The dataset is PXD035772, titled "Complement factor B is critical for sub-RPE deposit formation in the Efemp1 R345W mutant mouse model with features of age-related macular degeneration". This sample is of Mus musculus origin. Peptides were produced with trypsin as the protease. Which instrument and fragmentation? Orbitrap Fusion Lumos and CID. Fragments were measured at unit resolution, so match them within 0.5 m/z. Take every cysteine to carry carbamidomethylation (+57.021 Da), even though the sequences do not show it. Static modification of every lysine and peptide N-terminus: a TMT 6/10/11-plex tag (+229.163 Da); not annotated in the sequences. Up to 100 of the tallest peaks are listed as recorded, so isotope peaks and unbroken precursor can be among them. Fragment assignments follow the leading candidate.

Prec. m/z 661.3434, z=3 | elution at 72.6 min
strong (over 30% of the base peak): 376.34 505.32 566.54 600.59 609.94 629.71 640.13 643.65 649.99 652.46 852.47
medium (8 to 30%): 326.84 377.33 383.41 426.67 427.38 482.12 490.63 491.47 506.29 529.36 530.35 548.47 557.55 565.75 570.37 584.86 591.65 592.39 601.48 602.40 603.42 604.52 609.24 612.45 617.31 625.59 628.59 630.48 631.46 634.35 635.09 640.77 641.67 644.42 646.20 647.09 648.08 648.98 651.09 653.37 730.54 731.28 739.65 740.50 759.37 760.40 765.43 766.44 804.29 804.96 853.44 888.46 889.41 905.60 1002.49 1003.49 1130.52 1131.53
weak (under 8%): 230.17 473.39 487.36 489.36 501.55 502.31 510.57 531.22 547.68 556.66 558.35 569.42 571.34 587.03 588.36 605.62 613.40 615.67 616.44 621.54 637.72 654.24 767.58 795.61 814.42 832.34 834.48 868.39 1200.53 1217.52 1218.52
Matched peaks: 600.59 -> b9-H2O(2+), 652.46 -> y3, 376.34 -> y1, 505.32 -> y2, 852.47 -> y5, 565.75 -> b8(2+), 739.65 -> b11(2+), 653.37 -> y3 isotope, 765.43 -> y4, 634.35 -> y3-H2O, 609.24 -> b9(2+), 529.36 -> b3, 759.37 -> b5, 383.41 -> y4(2+), 853.44 -> y5 isotope, 888.46 -> b6, 506.29 -> y2 isotope, 326.84 -> y3(2+), 730.54 -> b11-H2O(2+), 889.41 -> b6 isotope, 1130.52 -> b8, 377.33 -> y1 isotope, 1002.49 -> b7, 612.45 -> y8(2+) or b4-H2O, 487.36 -> y2-H2O, 1217.52 -> b9, 1218.52 -> b9 isotope, 834.48 -> y5-H2O
Top hit: EAVTEENQSLM(ox)EK (prob. 99%)
Modifications: oxidation on M11 | Monoisotopic mass: 1981.0080 Da | Backbone bonds with an ion: 9 of 12 | From protein: Dystonin (Dst, Q91ZU6) | Taxon: Mus musculus